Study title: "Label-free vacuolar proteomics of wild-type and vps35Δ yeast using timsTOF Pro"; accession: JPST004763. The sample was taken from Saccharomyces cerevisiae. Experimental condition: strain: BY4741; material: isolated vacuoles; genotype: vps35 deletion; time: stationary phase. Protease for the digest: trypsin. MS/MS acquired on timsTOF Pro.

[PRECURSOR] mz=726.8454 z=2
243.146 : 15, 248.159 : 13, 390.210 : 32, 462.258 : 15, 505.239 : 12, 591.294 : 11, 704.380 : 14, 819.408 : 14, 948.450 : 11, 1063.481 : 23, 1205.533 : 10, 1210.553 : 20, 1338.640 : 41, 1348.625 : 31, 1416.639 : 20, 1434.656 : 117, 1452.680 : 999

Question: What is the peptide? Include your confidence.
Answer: NKFDEDLEDVTK
Conf.: very strong
Runners-up: -

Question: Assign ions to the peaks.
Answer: 248.16: y_2, 462.26: y_4, 591.29: y_5, 704.38: y_6, 819.41: y_7, 948.45: y_8, 1063.48: y_9, 1210.55: y_10, 1338.64: y_11, 243.15: b_2, 390.21: b_3, 505.24: b_4, 1205.53: b_10, 1452.68: precursor

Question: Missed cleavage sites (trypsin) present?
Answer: 1 (after K2).

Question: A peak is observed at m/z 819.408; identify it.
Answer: Assignment for m/z 819.408: y_7, i.e. the last 7 residues (DLEDVTK), charge 1+.

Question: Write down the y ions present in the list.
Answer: y2, y4, y5, y6, y7, y8, y9, y10 and y11.